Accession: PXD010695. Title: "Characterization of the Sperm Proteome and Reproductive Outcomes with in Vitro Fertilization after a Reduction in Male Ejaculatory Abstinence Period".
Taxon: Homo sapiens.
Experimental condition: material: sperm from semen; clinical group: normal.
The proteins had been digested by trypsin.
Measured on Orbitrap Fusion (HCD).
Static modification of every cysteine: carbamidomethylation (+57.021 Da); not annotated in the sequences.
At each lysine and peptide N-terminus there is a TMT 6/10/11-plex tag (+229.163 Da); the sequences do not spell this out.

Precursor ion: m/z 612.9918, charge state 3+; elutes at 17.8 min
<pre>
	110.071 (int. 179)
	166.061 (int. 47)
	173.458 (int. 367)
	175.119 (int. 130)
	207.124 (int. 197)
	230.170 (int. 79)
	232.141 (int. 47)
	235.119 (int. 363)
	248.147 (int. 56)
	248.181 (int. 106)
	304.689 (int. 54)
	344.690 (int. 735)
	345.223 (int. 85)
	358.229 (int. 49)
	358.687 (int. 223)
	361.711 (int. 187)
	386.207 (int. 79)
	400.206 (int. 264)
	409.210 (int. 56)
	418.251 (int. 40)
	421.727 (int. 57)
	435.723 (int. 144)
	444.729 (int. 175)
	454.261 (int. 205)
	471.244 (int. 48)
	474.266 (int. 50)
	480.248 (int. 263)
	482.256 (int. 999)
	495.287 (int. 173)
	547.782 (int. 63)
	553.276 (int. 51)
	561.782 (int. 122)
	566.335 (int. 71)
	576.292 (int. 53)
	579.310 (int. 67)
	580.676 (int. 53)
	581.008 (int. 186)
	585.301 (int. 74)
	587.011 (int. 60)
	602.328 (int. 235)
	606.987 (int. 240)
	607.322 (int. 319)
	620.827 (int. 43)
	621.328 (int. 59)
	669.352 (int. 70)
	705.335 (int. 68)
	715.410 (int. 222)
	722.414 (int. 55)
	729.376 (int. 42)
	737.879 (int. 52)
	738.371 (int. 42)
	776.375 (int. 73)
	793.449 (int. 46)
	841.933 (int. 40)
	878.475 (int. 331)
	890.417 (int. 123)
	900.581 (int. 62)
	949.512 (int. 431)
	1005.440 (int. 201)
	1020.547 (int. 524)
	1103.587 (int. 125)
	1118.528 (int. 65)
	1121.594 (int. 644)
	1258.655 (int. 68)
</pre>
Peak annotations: y1 175.12 | y2 232.14 | y3 345.22 | y4 474.27 | y5 602.33 | y6 715.41 | y7 878.48 | y8 949.51 | y9 1020.55 | y10 1121.59 | y11 1258.66 | b2 482.26 | b3 579.31 | b4 2+ 358.69 | b5 2+ 409.21 | b6 2+ 444.73 | b7 2+ 480.25 | b8 2+ 561.78 | y5-NH3 585.30 | y10-H2O 1103.59 | y11-H2O 2+ 620.83 | y12-H2O 2+ 669.35 | b5-H2O 2+ 400.21 | b6-H2O 2+ 435.72 | b7-H2O 2+ 471.24 | a2 454.26 | precursor-H2O 3+ 606.99 | internal-HP-CO 207.12 | internal-HP 235.12 | imm H 110.07 | tag ion 230.17 | precursor-H2O 3+ M+1 607.32 | y11-H2O 2+ M+1 621.33
Rank 1: DHPHTAAYLQELGR [99%]
Mods: only the fixed ones; Chemical formula: C78[13C]4H126N23[15N]O24; Calculated monoisotopic mass: 1835.9481 Da; Error: +3.0 ppm; Bond coverage: 12 of 13; Taxon: Homo sapiens; Neutral mass: 1835.954 Da